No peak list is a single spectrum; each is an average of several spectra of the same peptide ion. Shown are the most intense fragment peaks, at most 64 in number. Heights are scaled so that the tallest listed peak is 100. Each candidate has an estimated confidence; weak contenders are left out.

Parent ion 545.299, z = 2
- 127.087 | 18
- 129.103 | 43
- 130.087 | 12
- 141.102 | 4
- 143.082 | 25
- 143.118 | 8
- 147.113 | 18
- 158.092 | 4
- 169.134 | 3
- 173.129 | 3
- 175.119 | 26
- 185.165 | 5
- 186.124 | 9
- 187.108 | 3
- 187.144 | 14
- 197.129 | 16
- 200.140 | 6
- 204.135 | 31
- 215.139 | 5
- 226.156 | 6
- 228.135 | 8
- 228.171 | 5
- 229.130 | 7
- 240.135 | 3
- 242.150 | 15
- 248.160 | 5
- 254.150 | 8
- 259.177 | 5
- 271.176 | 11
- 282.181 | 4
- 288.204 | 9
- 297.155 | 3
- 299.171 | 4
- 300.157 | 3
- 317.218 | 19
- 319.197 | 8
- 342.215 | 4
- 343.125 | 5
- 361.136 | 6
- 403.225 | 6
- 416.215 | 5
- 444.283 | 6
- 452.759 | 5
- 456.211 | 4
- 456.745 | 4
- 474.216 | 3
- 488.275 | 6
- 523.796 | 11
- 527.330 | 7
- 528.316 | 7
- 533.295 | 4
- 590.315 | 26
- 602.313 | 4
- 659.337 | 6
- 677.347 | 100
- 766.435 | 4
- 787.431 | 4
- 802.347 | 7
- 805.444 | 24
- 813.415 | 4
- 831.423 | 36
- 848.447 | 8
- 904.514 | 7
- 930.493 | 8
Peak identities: {"y1": 147.113, "y2": 204.135, "y3": 317.218, "y5": 533.295, "y6": 590.315, "y7": 677.347, "y8": 805.444, "y8++": 403.225, "y9": 904.514, "y9++": 452.759, "y10++": 488.275, "y1-H2O": 129.103, "y1-NH3": 130.087, "y2-H2O": 186.124, "y2-NH3": 187.108, "y7-H2O": 659.337, "y8-H2O": 787.431, "a2": 158.092, "internal ELG": 300.157, "internal SGSE": 361.136}
Peptide: [+43.0058]-AAVKSGSELGK
Match confidence: fairly high
Runners-up: AAVK[+43.0058]SGSELGK - very low
Modified residues: carbamylation on the N-terminus
Formula: C45H80N14O17
Theoretical neutral mass: 1088.5826 Da
Explained intensity: 48%
Source protein: Adenylate kinase (adk, P69441)
Taxon: Escherichia coli
Residues whose order the peaks leave open: S7-E8

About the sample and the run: The specimen is from Escherichia coli. Ion dissociation was performed by HCD.